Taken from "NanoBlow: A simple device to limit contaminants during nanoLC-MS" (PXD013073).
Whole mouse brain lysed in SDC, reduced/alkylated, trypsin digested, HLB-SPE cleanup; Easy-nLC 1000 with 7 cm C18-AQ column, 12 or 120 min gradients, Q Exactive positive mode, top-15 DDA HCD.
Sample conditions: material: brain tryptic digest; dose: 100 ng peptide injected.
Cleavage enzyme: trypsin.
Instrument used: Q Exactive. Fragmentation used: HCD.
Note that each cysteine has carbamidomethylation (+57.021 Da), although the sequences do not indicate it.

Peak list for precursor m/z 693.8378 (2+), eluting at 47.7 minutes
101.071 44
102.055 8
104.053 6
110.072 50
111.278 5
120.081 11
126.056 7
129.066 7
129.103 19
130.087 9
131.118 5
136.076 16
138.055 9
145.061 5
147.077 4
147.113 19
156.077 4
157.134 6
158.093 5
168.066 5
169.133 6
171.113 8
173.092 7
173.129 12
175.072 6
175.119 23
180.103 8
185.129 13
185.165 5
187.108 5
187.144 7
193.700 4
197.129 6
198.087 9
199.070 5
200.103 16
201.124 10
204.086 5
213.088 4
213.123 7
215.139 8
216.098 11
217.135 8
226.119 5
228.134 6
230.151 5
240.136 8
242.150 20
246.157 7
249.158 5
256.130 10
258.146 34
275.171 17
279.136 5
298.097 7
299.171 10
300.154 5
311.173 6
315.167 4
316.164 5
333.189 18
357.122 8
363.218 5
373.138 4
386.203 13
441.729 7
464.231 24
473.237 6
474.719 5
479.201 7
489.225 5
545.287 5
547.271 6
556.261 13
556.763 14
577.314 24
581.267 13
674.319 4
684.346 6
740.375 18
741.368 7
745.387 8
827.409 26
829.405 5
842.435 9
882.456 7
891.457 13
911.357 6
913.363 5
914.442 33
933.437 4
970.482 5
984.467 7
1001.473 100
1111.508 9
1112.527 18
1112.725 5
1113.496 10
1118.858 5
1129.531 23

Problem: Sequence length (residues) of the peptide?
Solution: The peptide has 13 residues.

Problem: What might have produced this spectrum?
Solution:
  SGLQSSSYLMSAR, probability 99%

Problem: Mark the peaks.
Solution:
1001.473 → y9+
101.071 → imm Q
258.146 → b3+
914.442 → y8+
827.409 → y7+
464.231 → y4+
577.314 → y5+
175.119 → y1+
1129.531 → y10+
740.375 → y6+
333.189 → y3+
136.076 → imm Y
556.763 → y10-NH3++
556.261 → y10-H2O++
386.203 → b4+
299.171 → int GLQ
240.136 → b3-H2O+
246.157 → y2+
104.053 → imm M
473.237 → b5+
145.061 → b2+
158.093 → y1-NH3+
316.164 → y3-NH3+
230.151 → a3+

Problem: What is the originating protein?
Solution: Neurofilament light polypeptide (Nefl, P08551), residues 426 to 438.

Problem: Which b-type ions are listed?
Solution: b2, b3, b4 and b5.

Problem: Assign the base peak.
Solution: Peak m/z 1001.473 -> y9+: the last 9 residues (SSSYLMSAR), charge 1+.

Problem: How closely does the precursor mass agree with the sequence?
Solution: The expected m/z is 693.8377, making the error +0.1 ppm.